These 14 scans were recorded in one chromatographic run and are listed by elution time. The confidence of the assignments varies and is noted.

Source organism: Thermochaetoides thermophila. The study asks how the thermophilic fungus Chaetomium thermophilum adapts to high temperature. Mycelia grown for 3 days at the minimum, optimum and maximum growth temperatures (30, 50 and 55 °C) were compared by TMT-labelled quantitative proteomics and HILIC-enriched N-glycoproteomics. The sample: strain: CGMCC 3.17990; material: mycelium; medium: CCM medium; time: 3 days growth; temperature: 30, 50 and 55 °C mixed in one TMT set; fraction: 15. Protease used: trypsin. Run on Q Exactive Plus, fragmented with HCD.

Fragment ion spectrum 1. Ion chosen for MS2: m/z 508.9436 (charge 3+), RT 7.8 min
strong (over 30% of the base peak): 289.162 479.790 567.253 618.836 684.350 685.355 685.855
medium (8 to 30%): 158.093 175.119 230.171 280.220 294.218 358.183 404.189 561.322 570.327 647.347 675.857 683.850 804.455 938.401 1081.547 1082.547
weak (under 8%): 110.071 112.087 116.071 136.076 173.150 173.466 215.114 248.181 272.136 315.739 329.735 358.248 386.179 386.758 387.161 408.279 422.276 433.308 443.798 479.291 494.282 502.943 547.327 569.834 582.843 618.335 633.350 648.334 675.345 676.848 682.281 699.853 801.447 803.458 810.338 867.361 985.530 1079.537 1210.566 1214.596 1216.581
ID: (tmt)-K(tmt)AGGADYN(deam)GGR
Estimated probability: 99%
Close rivals: none in contention
Cleavages seen: 10 of 10; Taxon: Chaetomium thermophilum
Ions assigned: 112.087 (imm. R-NH3), 136.076 (imm. Y), 158.093 (y1-NH3+), 175.119 (y1+), 215.114 (y2-NH3+), 230.171 (cleaved tag), 272.136 (y3-NH3+), 289.162 (y3+), 294.218 (b1++), 329.735 (b2++), 358.248 (b3++), 386.179 (y4-H2O+), 386.758 (b4++), 387.161 (y4-NH3+), 404.189 (y4+), 422.276 (b5++), 479.790 (b6++), 502.943 (prec-H2O+++), 561.322 (b7++), 567.253 (y5+), 618.836 (b8++), 647.347 (b9++), 675.857 (b10++), 682.281 (y6+), 810.338 (y8+), 867.361 (y9+), 938.401 (y10+)

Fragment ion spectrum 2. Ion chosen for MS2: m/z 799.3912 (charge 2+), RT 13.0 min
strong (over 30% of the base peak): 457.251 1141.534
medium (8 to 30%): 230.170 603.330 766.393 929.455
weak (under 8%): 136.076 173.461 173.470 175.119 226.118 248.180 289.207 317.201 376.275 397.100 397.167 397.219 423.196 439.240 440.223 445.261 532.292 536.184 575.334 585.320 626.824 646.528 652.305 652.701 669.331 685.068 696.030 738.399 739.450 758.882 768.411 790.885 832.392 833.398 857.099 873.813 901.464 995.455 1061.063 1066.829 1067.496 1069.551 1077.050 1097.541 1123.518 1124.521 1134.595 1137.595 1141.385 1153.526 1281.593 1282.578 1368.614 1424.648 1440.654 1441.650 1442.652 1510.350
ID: (tmt)-SQSAYYPDPQGR
Estimated probability: 99%
Close rivals: none in contention
Cleavages seen: 8 of 11; Taxon: Chaetomium thermophilum
Ions assigned: 136.076 (imm. Y), 175.119 (y1+), 226.118 (internal PQ), 230.170 (cleaved tag), 289.207 (a1+), 317.201 (b1+), 439.240 (y4-H2O+), 440.223 (y4-NH3+), 445.261 (b2+), 457.251 (y4+), 532.292 (b3+), 575.334 (a4+), 585.320 (b4-H2O+), 603.330 (b4+), 652.305 (y6-NH3+), 669.331 (y6+), 738.399 (a5+), 766.393 (b5+), 790.885 (prec-NH3++), 832.392 (y7+), 901.464 (a6+), 929.455 (b6+), 995.455 (y8+), 1123.518 (b8-H2O+), 1124.521 (b8-H2O+ 13C), 1141.534 (b8+), 1153.526 (y10+), 1281.593 (y11+)

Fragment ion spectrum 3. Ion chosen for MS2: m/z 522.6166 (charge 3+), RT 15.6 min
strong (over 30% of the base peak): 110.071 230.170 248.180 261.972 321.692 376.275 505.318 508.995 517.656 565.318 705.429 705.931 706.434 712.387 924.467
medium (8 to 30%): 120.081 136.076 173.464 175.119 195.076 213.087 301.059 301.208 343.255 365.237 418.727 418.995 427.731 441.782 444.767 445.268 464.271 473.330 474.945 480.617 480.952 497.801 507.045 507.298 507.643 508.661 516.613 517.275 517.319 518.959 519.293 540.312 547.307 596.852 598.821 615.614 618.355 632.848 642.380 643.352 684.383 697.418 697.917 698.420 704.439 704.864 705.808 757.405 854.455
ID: (tmt)-AYTFPDHEK(tmt)
Estimated probability: 99%
Close rivals: none in contention
Cleavages seen: 8 of 8; Taxon: Chaetomium thermophilum
Ions assigned: 110.071 (imm. H), 120.081 (imm. F), 136.076 (imm. Y), 230.170 (cleaved tag), 301.208 (b1+), 321.692 (y3++), 376.275 (y1+), 418.727 (y5-H2O++), 427.731 (y5++), 464.271 (b2+), 505.318 (y2+), 516.613 (prec-H2O+++), 547.307 (b3-H2O+), 565.318 (b3+), 642.380 (y3+), 712.387 (b4+), 757.405 (y4+), 854.455 (y5+), 924.467 (b6+)

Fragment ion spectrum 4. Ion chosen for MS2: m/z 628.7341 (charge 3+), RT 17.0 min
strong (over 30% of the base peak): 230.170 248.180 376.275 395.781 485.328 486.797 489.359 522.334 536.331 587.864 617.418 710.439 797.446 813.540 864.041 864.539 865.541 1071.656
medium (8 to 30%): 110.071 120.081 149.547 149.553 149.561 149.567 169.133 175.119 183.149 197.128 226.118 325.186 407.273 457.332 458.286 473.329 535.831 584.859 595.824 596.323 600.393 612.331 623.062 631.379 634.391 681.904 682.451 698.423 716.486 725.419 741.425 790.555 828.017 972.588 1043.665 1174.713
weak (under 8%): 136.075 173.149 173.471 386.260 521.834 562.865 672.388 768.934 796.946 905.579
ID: (tmt)-AK(tmt)AE(cam)GVPVQLK(tmt)
Estimated probability: 70%
Close rivals: none in contention
Ions assigned: 169.133 (internal VP-CO), 197.128 (internal VP), 230.170 (cleaved tag), 325.186 (internal PVQ), 376.275 (y1+), 407.273 (y5++), 458.286 (b4++), 486.797 (b5++), 489.359 (y2+), 536.331 (b6++), 584.859 (b7++), 600.393 (y3-NH3+), 617.418 (y3+), 623.062 (prec-NH3+++), 634.391 (b8++), 672.388 (internal K(tmt)AE(cam)G), 698.423 (b9++), 716.486 (y4+), 813.540 (y5+), 972.588 (b5+), 1043.665 (a6+), 1071.656 (b6+)

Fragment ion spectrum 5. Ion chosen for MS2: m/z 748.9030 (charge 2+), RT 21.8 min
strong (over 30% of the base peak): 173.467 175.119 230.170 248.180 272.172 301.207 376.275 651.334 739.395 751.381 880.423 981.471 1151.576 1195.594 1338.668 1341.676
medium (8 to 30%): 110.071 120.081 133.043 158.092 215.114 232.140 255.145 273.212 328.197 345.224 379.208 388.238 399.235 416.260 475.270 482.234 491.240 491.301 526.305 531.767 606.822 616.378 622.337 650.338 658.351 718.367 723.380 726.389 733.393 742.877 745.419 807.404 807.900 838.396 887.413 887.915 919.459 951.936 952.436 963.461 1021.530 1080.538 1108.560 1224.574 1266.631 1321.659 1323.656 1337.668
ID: (tmt)-ASSFEETVALGR via the M+1 peak
Estimated probability: 99%
Close rivals: none in contention
Cleavages seen: 11 of 11; Taxon: Chaetomium thermophilum
Ions assigned: 120.081 (imm. F), 158.092 (y1-NH3+), 175.119 (y1+), 215.114 (y2-NH3+), 230.170 (cleaved tag), 232.140 (y2+), 273.212 (a1+), 301.207 (b1+), 328.197 (y3-NH3+), 345.224 (y3+), 388.238 (b2+), 399.235 (y4-NH3+), 416.260 (y4+), 475.270 (b3+), 616.378 (y6+), 622.337 (b4+), 739.395 (prec-H2O++), 745.419 (y7+), 751.381 (b5+), 880.423 (b6+), 963.461 (b7-H2O+), 981.471 (b7+), 1021.530 (y9+), 1080.538 (b8+), 1108.560 (y10+), 1151.576 (b9+), 1195.594 (y11+)

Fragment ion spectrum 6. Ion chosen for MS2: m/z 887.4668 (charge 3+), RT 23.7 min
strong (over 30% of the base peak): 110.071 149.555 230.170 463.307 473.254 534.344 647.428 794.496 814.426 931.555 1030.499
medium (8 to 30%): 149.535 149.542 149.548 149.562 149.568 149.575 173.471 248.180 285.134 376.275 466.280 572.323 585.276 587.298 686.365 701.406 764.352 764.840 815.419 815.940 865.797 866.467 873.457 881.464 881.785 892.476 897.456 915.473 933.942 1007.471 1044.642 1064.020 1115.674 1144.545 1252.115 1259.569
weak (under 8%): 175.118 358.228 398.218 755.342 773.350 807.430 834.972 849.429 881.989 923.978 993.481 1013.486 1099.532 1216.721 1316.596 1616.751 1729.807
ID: (tmt)-GADVNQTN(deam)NNGQTALHFIASK(tmt) via the M+1 peak
Estimated probability: 65%
Close rivals: (tmt)-GADVNQTNN(deam)NGQTALHFIASK(tmt) via the M+1 peak, probability 15%; (tmt)-GADVNQTNNN(deam)GQTALHFIASK(tmt) via the M+1 peak, probability 10%
Taxon: Chaetomium thermophilum
Ions assigned (first sequence): 110.071 (imm. H), 230.170 (cleaved tag), 285.134 (internal HF), 358.228 (b2+), 376.275 (y1+), 398.218 (internal LHF), 463.307 (y2+), 466.280 (y6++), 473.254 (b3+), 534.344 (y3+), 572.323 (b4+), 647.428 (y4+), 686.365 (b5+), 701.406 (y11++), 794.496 (y5+), 814.426 (b6+), 881.464 (prec-NH3+++), 897.456 (b7-H2O+), 915.473 (b7+), 931.555 (y6+), 1030.499 (b8+), 1044.642 (y7+), 1115.674 (y8+), 1144.545 (b9+), 1216.721 (y9+)

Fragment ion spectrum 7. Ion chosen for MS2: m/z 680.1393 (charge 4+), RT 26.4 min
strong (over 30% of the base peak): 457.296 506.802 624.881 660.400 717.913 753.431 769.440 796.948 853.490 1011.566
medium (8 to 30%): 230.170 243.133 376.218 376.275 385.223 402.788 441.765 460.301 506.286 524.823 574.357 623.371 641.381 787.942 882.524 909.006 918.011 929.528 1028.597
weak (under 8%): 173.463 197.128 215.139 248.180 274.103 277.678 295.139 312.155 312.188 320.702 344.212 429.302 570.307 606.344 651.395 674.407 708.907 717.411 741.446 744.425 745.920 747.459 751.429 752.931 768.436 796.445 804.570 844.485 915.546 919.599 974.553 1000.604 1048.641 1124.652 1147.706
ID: (tmt)-NLPSQIELSADATVEDAK(tmt)K(tmt) via the M+1 peak
Estimated probability: 99%
Close rivals: none in contention
Cleavages seen: 16 of 18; Taxon: Chaetomium thermophilum
Ions assigned: 215.139 (internal IE-CO), 230.170 (cleaved tag), 243.133 (internal IE), 274.103 (internal SAD), 344.212 (b1+), 376.275 (y1+), 402.788 (y3++), 429.302 (a2+), 457.296 (b2+), 460.301 (y4++), 524.823 (y5++), 574.357 (y6++), 623.371 (b4-H2O+), 624.881 (y7++), 641.381 (b4+), 651.395 (y8-H2O++), 660.400 (y8++), 708.907 (y9-H2O++), 717.913 (y9++), 741.446 (a5+), 744.425 (y10-H2O++), 751.429 (b5-H2O+), 753.431 (y10++), 769.440 (b5+), 787.942 (y11-H2O++), 796.948 (y11++), 804.570 (y3+), 844.485 (y12-H2O++), 853.490 (y12++), 882.524 (b6+), 909.006 (y13-H2O++), 918.011 (y13++), 919.599 (y4+), 974.553 (y14++), 1011.566 (b7+), 1048.641 (y5+), 1124.652 (b8+), 1147.706 (y6+)

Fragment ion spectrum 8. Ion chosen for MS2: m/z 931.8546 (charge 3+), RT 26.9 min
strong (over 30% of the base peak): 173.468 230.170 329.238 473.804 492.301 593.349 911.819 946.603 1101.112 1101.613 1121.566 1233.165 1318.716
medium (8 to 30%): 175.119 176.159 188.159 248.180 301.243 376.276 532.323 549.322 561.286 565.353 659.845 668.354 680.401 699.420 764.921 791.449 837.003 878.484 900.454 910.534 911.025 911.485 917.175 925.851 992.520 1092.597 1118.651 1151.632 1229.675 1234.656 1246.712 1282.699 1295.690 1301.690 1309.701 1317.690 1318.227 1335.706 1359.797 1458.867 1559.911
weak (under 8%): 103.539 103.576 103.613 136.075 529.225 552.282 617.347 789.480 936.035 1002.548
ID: (tmt)-VYTPTSNEITVLQGD(cam)K(tmt)PIFR
Estimated probability: 50%
Close rivals: (tmt)-VYTPTSNEITVLQD(cam)GK(tmt)PIFR, probability 5%
The peaks leave doubt about the order of one residue pair.
Ions assigned (first sequence): 136.075 (imm. Y), 175.119 (y1+), 230.170 (cleaved tag), 301.243 (a1+), 329.238 (b1+), 492.301 (b2+), 529.225 (internal PTSNE), 532.323 (y4+), 565.353 (a3+), 593.349 (b3+), 680.401 (y9++), 791.449 (b5+), 837.003 (y12++), 878.484 (b6+), 925.851 (prec-H2O+++), 992.520 (b7+), 1092.597 (y17-NH3++), 1101.112 (y17++), 1101.613 (y7-NH3+), 1118.651 (y7+), 1121.566 (b8+), 1151.632 (y18++), 1229.675 (y8-NH3+), 1233.165 (y19++), 1234.656 (b9+), 1246.712 (y8+), 1317.690 (b10-H2O+), 1335.706 (b10+), 1359.797 (y9+), 1458.867 (y10+), 1559.911 (y11+)

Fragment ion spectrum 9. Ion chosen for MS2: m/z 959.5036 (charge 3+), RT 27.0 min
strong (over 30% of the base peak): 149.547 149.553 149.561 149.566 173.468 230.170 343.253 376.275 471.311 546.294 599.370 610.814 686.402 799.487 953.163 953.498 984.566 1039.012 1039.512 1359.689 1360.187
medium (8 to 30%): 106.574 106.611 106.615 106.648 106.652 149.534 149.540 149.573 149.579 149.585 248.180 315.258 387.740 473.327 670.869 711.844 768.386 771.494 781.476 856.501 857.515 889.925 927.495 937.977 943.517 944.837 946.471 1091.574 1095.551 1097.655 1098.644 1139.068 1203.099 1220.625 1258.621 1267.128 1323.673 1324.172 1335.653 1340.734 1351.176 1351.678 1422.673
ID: (tmt)-IQQSIGQLNELSDEMGEQNRK(tmt) via the M+1 peak
Estimated probability: 99%
Close rivals: none in contention
Cleavages seen: 15 of 20; Taxon: Chaetomium thermophilum
Ions assigned: 230.170 (cleaved tag), 315.258 (a1+), 343.253 (b1+), 376.275 (y1+), 387.740 (y4++), 471.311 (b2+), 546.294 (y7++), 599.370 (b3+), 610.814 (y8++), 686.402 (b4+), 711.844 (y10++), 768.386 (y11++), 771.494 (a5+), 781.476 (b5-H2O+), 799.487 (b5+), 856.501 (b6+), 889.925 (y13++), 943.517 (y6-NH3+), 946.471 (y14++), 953.163 (prec-H2O+++), 953.498 (prec-NH3+++), 984.566 (b7+), 1039.012 (y16++), 1039.512 (y16++ 13C), 1091.574 (y7+), 1095.551 (y17++), 1097.655 (b8+), 1139.068 (y18++), 1203.099 (y19++), 1220.625 (y8+), 1258.621 (y20-NH3++), 1267.128 (y20++), 1335.653 (y9+), 1340.734 (b10+), 1422.673 (y10+)

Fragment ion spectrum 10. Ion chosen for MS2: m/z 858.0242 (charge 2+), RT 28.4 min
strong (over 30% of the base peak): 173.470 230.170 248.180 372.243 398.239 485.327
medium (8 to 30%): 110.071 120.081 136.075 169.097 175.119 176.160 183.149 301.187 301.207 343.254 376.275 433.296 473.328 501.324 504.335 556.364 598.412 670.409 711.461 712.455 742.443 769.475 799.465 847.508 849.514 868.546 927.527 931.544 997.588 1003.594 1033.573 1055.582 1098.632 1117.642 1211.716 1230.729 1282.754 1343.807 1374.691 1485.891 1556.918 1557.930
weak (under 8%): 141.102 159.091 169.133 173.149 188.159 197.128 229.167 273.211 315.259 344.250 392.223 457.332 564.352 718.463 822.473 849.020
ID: none found

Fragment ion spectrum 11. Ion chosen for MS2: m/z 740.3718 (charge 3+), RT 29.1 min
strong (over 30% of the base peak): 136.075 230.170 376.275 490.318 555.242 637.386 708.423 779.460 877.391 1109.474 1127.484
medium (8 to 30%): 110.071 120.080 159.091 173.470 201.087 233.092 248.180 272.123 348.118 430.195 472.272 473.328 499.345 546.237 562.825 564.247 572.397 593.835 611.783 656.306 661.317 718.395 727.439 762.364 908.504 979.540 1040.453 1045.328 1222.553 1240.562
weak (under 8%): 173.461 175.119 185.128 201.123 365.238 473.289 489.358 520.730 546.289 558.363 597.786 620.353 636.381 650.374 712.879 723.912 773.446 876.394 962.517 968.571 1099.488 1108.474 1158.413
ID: (tmt)-MNADTDYSIAEAAFNK(tmt)
Estimated probability: 99%
Close rivals: none in contention
Cleavages seen: 13 of 15; Taxon: Escherichia coli
Ions assigned: 120.080 (imm. F), 136.075 (imm. Y), 185.128 (internal IA), 201.087 (internal AE), 201.123 (internal SI), 230.170 (cleaved tag), 272.123 (internal AEA), 376.275 (y1+), 473.289 (y2-NH3+), 490.318 (y2+), 546.289 (b3+), 637.386 (y3+), 661.317 (b4+), 708.423 (y4+), 762.364 (b5+), 779.460 (y5+), 877.391 (b6+), 908.504 (y6+), 962.517 (y7-NH3+), 979.540 (y7+), 1040.453 (b7+), 1099.488 (a8+), 1109.474 (b8-H2O+), 1127.484 (b8+), 1222.553 (b9-H2O+), 1240.562 (b9+)

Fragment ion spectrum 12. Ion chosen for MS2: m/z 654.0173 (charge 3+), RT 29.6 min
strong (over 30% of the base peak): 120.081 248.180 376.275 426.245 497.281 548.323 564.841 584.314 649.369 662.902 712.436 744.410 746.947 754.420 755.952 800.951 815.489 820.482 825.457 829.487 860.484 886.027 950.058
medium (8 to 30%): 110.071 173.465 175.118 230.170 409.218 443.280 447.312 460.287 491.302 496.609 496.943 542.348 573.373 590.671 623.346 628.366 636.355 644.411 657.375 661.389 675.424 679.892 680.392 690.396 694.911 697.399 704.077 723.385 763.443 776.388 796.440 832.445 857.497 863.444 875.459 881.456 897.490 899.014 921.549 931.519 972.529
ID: (tmt)-AYTASASFASEAITAIR via the M+1 peak
Estimated probability: 90%
Close rivals: none in contention
Cleavages seen: 9 of 16; Taxon: Chaetomium thermophilum
Ions assigned: 120.081 (imm. F), 175.118 (y1+), 230.170 (cleaved tag), 460.287 (y4+), 573.373 (y5+), 636.355 (b4+), 644.411 (y6+), 723.385 (b5+), 860.484 (y8+), 863.444 (b7-H2O+), 881.456 (b7+), 931.519 (y9+)

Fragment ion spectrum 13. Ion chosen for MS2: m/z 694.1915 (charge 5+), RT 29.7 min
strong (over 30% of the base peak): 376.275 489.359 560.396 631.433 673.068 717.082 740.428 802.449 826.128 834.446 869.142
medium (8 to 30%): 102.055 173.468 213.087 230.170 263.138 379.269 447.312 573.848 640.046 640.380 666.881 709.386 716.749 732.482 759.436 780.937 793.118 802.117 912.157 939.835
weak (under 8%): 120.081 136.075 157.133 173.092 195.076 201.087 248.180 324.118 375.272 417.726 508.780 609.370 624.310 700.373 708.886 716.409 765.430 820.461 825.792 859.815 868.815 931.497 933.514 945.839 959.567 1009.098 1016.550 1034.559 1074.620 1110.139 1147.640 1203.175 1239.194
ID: (tmt)-GK(tmt)IPYEADLDK(tmt)VMAGEAEETAAIK(tmt) via the M+1 peak
Estimated probability: 99%
Close rivals: none in contention
Cleavages seen: 18 of 23; Taxon: Chaetomium thermophilum
Ions assigned: 102.055 (imm. E), 136.075 (imm. Y), 173.092 (internal TA), 201.087 (internal EA), 230.170 (cleaved tag), 376.275 (y1+), 379.269 (b3++), 489.359 (y2+), 560.396 (y3+), 573.848 (b6++), 609.370 (b7++), 631.433 (y4+), 640.046 (b11+++), 640.380 (b11+++ 13C), 666.881 (b8++), 673.068 (b12+++), 716.749 (b13+++), 717.082 (b13+++ 13C), 732.482 (y5+), 740.428 (b14+++), 759.436 (b15+++), 780.937 (b10++), 802.449 (b16+++), 826.128 (b17+++), 869.142 (b18+++), 912.157 (b19+++), 945.839 (b20+++), 959.567 (b11++), 1009.098 (b12++), 1074.620 (b13++), 1110.139 (b14++), 1203.175 (b16++)

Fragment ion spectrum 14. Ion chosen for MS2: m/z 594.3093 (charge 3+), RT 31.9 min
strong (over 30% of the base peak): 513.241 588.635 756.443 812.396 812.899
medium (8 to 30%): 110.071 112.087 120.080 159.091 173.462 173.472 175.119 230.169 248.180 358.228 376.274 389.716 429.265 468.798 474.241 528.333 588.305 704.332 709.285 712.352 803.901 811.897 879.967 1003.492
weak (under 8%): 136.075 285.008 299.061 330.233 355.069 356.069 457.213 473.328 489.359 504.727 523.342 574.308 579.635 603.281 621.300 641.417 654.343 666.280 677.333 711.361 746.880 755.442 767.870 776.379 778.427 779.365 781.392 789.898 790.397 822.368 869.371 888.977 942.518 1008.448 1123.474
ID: (tmt)-QAVIDWITENANR with a sodium ion in place of a proton (+21.982 Da) (unlocalised)
Estimated probability: 90%
Close rivals: none in contention
Taxon: Chaetomium thermophilum
Ions assigned: 112.087 (imm. R-NH3), 159.091 (imm. W), 175.119 (y1+), 230.169 (cleaved tag), 330.233 (a1+), 358.228 (b1+), 429.265 (b2+), 457.213 (y4-NH3+), 474.241 (y4+), 528.333 (b3+), 588.305 (prec-H2O+++), 588.635 (prec-NH3+++), 603.281 (y5+), 641.417 (b4+), 704.332 (y6+), 712.352 (y12++), 778.427 (b5+), 1003.492 (y8+), 1123.474 (y9-NH3+)